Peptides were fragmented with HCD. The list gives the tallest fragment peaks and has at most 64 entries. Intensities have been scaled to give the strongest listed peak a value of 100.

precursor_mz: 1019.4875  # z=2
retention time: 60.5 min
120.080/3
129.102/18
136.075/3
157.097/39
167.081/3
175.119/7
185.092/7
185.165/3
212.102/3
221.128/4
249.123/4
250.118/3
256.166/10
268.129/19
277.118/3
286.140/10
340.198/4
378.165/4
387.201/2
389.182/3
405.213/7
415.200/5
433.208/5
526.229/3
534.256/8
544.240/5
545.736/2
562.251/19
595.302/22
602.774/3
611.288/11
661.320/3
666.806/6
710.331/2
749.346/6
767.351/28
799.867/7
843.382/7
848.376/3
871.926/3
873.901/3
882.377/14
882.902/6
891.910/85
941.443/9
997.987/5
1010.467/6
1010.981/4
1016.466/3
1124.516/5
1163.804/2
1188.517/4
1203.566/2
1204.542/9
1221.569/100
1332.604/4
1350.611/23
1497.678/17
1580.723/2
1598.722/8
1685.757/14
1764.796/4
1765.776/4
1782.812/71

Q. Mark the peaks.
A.
175.119: y1
595.302: y4
710.331: y5
767.351: y6
882.377: y7
1010.467: y8
1124.516: y9
1221.569: y10
611.288: y10^2
1350.611: y11
1497.678: y12
749.346: y12^2
1598.722: y13
799.867: y13^2
1685.757: y14
843.382: y14^2
1782.812: y15
891.910: y15^2
941.443: y16^2
157.097: b1
256.166: b2
1203.566: y10-18
1204.542: y10-17
602.774: y10-17^2
1332.604: y11-18
666.806: y11-18^2
1580.723: y13-18
1764.796: y15-18
1765.776: y15-17
882.902: y15-18^2
129.102: a1
1010.981: precursor-17^2
167.081: int(PS-18)
185.092: int(PS)
212.102: int(PN)
221.128: int(TF-28)
249.123: int(TF)
268.129: int(PST-18)
277.118: int(FE)
286.140: int(PST)
340.198: int(PNK)
378.165: int(TFE)
433.208: int(PSTF)
562.251: int(PSTFE)
120.080: imm F

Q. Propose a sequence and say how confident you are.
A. [Carbamyl]-LVPSTFEPNKDGDFC[Carbamidomethyl]IR
Certainty: 99%
Not ruled out: n/a

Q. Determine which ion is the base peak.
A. The peak at m/z 1221.569 is the ion y10, which here means the last 10 residues (PNKDGDFCIR), charge 1+.

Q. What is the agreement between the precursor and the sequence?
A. The theoretical m/z is 1019.4886, which gives an error of -1.0 ppm.